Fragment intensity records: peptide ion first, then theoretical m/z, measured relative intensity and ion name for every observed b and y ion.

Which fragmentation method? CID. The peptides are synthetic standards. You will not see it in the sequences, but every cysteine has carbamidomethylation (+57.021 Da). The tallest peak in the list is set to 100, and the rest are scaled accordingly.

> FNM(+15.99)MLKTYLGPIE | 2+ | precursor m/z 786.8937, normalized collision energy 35
261.1445(3)[y2+] 262.1186(7)[b2+] 358.1973(24)[y3+] 415.2187(56)[y4+] 523.2459(5)[b8++] 528.3028(26)[y5+]
540.1945(11)[b4+] 582.8203(7)[y10++] 608.2986(5)[b10++] 653.2786(31)[b5+] 656.8251(44)[b11++] 691.3661(18)[y6+]
713.3671(70)[b12++] 792.4138(2)[y7+] 882.4212(10)[b7+] 920.5088(44)[y8+] 1033.5928(23)[y9+] 1045.4845(46)[b8+]
1158.5686(100)[b9+] 1164.6333(2)[y10+] 1215.5901(45)[b10+] 1311.6687(11)[y11+] 1312.6428(10)[b11+] 1425.7117(1)[y12+]

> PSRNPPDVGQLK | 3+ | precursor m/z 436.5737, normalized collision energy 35
130.6021(4)[y2++] 147.1128(7)[y1+] 171.1002(2)[b3++] 185.0921(3)[b2+] 194.6314(1)[y3++] 228.1217(8)[b4++]
260.1969(6)[y2+] 272.6763(4)[y5++] 276.6481(32)[b5++] 325.1745(20)[b6++] 330.1898(2)[y6++] 341.1932(8)[b3+]
378.7162(8)[y7++] 382.6879(100)[b7++] 388.2554(4)[y3+] 427.2425(85)[y8++] 445.2769(37)[y4+] 455.2361(45)[b4+]
460.7329(4)[b9++] 484.2640(3)[y9++] 524.7621(35)[b10++] 544.3453(58)[y5+] 552.2889(4)[b5+] 562.3146(8)[y10++]
581.3042(21)[b11++] 605.8306(43)[y11++] 659.3723(38)[y6+] 756.4250(25)[y7+] 764.3686(9)[b7+] 853.4778(4)[y8+]
863.4370(1)[b8+] 1048.5171(2)[b10+]

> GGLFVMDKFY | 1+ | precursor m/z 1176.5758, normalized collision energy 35
375.2027(4)[b4+] 457.2445(5)[y3+] 474.2711(9)[b5+] 572.2715(4)[y4+] 605.3116(8)[b6+] 703.3120(6)[y5+]
720.3385(9)[b7+] 802.3804(3)[y6+] 848.4335(11)[b8+] 949.4488(3)[y7+] 995.5019(100)[b9+]

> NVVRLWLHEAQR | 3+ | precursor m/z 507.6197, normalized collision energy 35
175.1190(3)[y1+] 187.6110(1)[y3++] 214.1186(4)[b2+] 303.1775(2)[y2+] 320.6617(31)[y5++] 374.2146(25)[y3+]
377.2037(4)[y6++] 384.7294(3)[b6++] 441.2714(3)[b7++] 469.2881(5)[b4+] 470.2434(3)[y7++] 503.2572(21)[y4+]
526.7855(3)[y8++] 574.3222(7)[b9++] 582.3722(4)[b5+] 604.8360(5)[y9++] 609.8408(3)[b10++] 640.3162(30)[y5+]
654.3702(100)[y10++] 673.8701(5)[b11++] 703.9044(7)[y11++] 753.4002(6)[y6+] 768.4515(12)[b6+] 881.5356(26)[b7+]

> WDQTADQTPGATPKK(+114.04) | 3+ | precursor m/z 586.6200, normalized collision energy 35
243.6554(3)[y3++] 261.1557(3)[y1+] 302.1135(4)[b2+] 358.2085(2)[y6++] 389.2507(4)[y2+] 406.7349(100)[y7++]
430.1721(5)[b3+] 457.2587(21)[y8++] 486.3035(18)[y3+] 521.2880(5)[y9++] 531.2198(4)[b4+] 578.8015(27)[y10++]
602.2569(8)[b5+] 614.3200(6)[y11++] 658.3882(6)[y5+] 664.8439(3)[y12++] 715.4097(11)[y6+] 717.2839(4)[b6+]
728.8732(5)[y13++] 749.3521(2)[b14++] 786.3867(9)[y14++] 812.4625(29)[y7+] 845.3424(7)[b7+] 913.5101(2)[y8+]
946.3901(20)[b8+]

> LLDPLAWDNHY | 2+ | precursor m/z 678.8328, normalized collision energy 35
227.1754(14)[b2+] 319.1401(1)[y2+] 342.2024(42)[b3+] 433.1830(7)[y3+] 439.2551(3)[b4+] 508.2352(45)[y8++]
548.2100(31)[y4+] 552.3392(15)[b5+] 565.7487(61)[y9++] 588.2958(7)[b10++] 622.2908(2)[y10++] 623.3763(43)[b6+]
734.2892(51)[y5+] 805.3264(31)[y6+] 809.4556(23)[b7+] 918.4105(4)[y7+] 924.4825(5)[b8+] 1015.4632(100)[y8+]
1130.4901(60)[y9+] 1243.5742(2)[y10+]

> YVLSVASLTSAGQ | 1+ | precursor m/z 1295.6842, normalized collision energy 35
463.2147(9)[y5+] 562.3235(3)[b5+] 576.2988(9)[y6+] 633.3607(15)[b6+] 663.3308(42)[y7+] 720.3926(3)[b7+]
734.3679(33)[y8+] 833.4363(33)[y9+] 920.4683(48)[y10+] 934.5244(48)[b9+] 1021.5565(30)[b10+] 1033.5524(15)[y11+]
1092.5935(100)[b11+] 1132.6208(9)[y12+] 1149.6150(100)[b12+]

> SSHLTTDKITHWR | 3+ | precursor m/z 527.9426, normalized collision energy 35
175.0713(6)[b2+] 249.6322(10)[y3++] 300.1561(13)[y4++] 312.1302(29)[b3+] 356.6981(32)[y5++] 361.1983(23)[y2+]
420.7456(84)[y6++] 425.2143(26)[b4+] 435.7194(6)[b8++] 478.2591(16)[y7++] 492.2614(26)[b9++] 498.2572(55)[y3+]
542.7853(3)[b10++] 579.3067(64)[y9++] 599.3049(100)[y4+] 611.3148(6)[b11++] 627.3097(23)[b6+] 635.8488(84)[y10++]
704.3544(61)[b12++] 712.3889(32)[y5+] 742.3366(39)[b7+] 840.4839(6)[y6+] 870.4316(19)[b8+]

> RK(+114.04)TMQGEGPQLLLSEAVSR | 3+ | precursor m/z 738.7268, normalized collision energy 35
262.1510(15)[y2+] 281.1532(1)[y5++] 316.1709(2)[b4++] 324.6692(1)[y6++] 361.2194(9)[y3+] 380.2001(2)[b5++]
381.2112(2)[y7++] 399.2463(3)[b2+] 408.7109(18)[b6++] 432.2565(12)[y4+] 437.7533(2)[y8++] 473.2322(5)[b7++]
494.2953(3)[y9++] 500.2939(3)[b3+] 501.7429(6)[b8++] 550.2693(4)[b9++] 558.3246(5)[y10++] 561.2991(19)[y5+]
606.8510(34)[y11++] 614.2986(22)[b10++] 631.3344(8)[b4+] 635.3617(8)[y12++] 648.3311(60)[y6+] 670.8406(81)[b11++]
699.8830(5)[y13++] 727.3826(61)[b12++] 728.3937(40)[y14++] 759.3930(10)[b5+] 761.4152(59)[y7+] 783.9247(100)[b13++]
792.4230(6)[y15++] 816.4145(6)[b6+] 827.4407(37)[b14++] 857.9432(4)[y16++] 874.4993(43)[y8+] 891.9620(10)[b15++]
908.4671(7)[y17++] 927.4805(33)[b16++] 945.4571(17)[b7+] 977.0148(30)[b17++] 987.5833(16)[y9+] 1002.4785(14)[b8+]
1020.5308(10)[b18++] 1099.5312(1)[b9+] 1115.6418(2)[y10+] 1212.6947(5)[y11+] 1269.7162(2)[y12+]

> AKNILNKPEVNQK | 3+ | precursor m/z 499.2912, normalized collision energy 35
270.6788(9)[b5++] 314.1823(9)[b3+] 357.6927(19)[y6++] 389.2143(1)[y3+] 391.7478(1)[b7++] 421.7402(6)[y7++]
427.2664(10)[b4+] 440.2742(1)[b8++] 478.7616(12)[y8++] 488.2827(7)[y4+] 535.3036(32)[y9++] 540.3504(5)[b5+]
591.8457(100)[y10++] 611.3511(2)[b11++] 617.3253(3)[y5+] 648.8671(1)[y11++] 654.3933(3)[b6+] 675.3804(2)[b12++]
712.9146(3)[y12++] 714.3781(24)[y6+] 782.4883(3)[b7+]

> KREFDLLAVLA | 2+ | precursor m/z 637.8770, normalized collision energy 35
203.1390(2)[y2+] 302.2074(1)[y3+] 451.7584(6)[b7++] 487.2769(18)[b8++] 536.8111(97)[b9++] 561.3143(2)[b4+]
593.3531(100)[b10++] 599.4127(3)[y6+] 676.3413(6)[b5+] 789.4254(4)[b6+] 902.5094(9)[b7+] 973.5466(10)[b8+]
1072.6150(13)[b9+]

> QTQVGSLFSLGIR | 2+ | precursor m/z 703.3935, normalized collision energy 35
230.1135(3)[b2+] 288.2030(5)[y2+] 345.2245(29)[y3+] 346.7081(2)[y6++] 358.1721(6)[b3+] 457.2405(10)[b4+]
458.3085(15)[y4+] 514.2620(2)[b5+] 524.8111(1)[y10++] 545.3406(38)[y5+] 588.8404(8)[y11++] 601.2940(3)[b6+]
639.3643(2)[y12++] 692.4090(42)[y6+] 714.3781(4)[b7+] 805.4930(24)[y7+] 861.4465(6)[b8+] 892.5251(19)[y8+]
948.4785(5)[b9+] 949.5466(100)[y9+] 1048.6150(28)[y10+] 1061.5626(5)[b10+] 1118.5841(2)[b11+] 1176.6736(14)[y11+]
1231.6681(6)[b12+]

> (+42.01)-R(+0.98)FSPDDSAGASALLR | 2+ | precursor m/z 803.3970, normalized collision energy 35
288.2030(7)[y2+] 347.1714(13)[b2+] 379.7296(1)[y8++] 401.2871(13)[y3+] 423.2456(10)[y9++] 424.6747(2)[b7++]
434.2034(13)[b3+] 460.1932(4)[b8++] 472.3242(12)[y4+] 480.7591(2)[y10++] 488.7040(2)[b9++] 524.2225(2)[b10++]
531.2562(3)[b4+] 538.2725(3)[y11++] 559.3562(33)[y5+] 567.7385(2)[b11++] 586.7990(24)[y12++] 603.2571(4)[b12++]
630.3933(23)[y6+] 646.2831(5)[b5+] 659.7991(10)[b13++] 687.4148(32)[y7+] 703.8492(100)[y14++] 716.3412(9)[b14++]
758.4519(28)[y8+] 761.3101(15)[b6+] 845.4839(10)[y9+] 848.3421(9)[b7+] 919.3792(6)[b8+] 960.5109(8)[y10+]
976.4007(5)[b9+] 1047.4377(18)[b10+] 1075.5378(6)[y11+] 1134.4698(4)[b11+] 1172.5906(61)[y12+] 1205.5070(3)[b12+]
1259.6227(36)[y13+] 1318.5909(9)[b13+] 1406.6910(36)[y14+] 1431.6750(14)[b14+]

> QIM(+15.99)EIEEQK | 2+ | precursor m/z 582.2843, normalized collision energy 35
242.1499(4)[b2+] 275.1714(11)[y2+] 388.1953(1)[y6++] 389.1853(4)[b3+] 404.2140(23)[y3+] 461.7130(24)[y7++]
518.2279(11)[b4+] 533.2566(100)[y4+] 631.3120(8)[b5+] 646.3406(25)[y5+] 760.3546(7)[b6+] 775.3832(25)[y6+]
889.3972(4)[b7+] 922.4186(22)[y7+] 1017.4557(4)[b8+] 1035.5027(3)[y8+]